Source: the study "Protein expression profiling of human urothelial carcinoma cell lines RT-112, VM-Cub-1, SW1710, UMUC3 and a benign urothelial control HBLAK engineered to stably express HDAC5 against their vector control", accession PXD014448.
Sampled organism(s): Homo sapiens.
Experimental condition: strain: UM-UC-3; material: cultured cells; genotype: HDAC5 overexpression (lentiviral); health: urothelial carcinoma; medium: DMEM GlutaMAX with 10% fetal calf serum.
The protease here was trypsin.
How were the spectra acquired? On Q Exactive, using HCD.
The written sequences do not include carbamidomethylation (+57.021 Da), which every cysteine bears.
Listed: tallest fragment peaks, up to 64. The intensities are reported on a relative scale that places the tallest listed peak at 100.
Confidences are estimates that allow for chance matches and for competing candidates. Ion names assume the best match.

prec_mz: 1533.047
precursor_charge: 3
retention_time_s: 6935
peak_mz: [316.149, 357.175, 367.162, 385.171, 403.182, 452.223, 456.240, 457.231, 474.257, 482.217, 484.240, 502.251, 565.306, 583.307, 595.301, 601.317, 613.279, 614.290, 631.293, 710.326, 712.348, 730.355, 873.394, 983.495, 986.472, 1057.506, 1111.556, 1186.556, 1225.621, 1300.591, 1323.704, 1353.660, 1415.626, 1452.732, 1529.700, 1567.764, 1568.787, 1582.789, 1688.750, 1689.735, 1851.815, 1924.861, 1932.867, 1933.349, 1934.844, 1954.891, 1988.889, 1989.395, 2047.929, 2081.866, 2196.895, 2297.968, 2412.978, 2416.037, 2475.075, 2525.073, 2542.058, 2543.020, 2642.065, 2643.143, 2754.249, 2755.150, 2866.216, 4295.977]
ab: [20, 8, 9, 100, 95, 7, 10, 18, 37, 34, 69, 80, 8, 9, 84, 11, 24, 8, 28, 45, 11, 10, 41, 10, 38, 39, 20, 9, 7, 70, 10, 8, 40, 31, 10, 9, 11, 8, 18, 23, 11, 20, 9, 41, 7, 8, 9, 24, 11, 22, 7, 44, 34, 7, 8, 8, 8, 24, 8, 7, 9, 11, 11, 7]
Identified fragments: none made
Match: no confident match
Observed mass: 4596.119 Da